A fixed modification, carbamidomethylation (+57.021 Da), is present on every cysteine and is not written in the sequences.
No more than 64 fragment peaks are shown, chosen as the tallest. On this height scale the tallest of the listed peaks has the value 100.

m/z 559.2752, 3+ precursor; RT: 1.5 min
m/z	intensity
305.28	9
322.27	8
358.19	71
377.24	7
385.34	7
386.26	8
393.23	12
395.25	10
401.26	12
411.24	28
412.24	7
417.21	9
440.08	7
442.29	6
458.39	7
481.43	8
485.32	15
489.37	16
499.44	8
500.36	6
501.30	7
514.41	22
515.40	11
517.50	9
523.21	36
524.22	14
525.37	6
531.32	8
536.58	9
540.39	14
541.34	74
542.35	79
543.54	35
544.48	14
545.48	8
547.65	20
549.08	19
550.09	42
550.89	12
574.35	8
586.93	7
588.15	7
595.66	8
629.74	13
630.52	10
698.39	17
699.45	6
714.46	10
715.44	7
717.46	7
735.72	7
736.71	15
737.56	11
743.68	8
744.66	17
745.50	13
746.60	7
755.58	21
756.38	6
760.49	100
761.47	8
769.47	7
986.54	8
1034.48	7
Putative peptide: unidentified
Precursor neutral mass: 1674.804 Da

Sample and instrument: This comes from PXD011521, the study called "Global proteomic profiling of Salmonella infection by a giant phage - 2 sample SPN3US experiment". The digest was prepared with trypsin. MS used: LTQ Orbitrap Velos. MS2 resolution: low (0.5 m/z tolerance).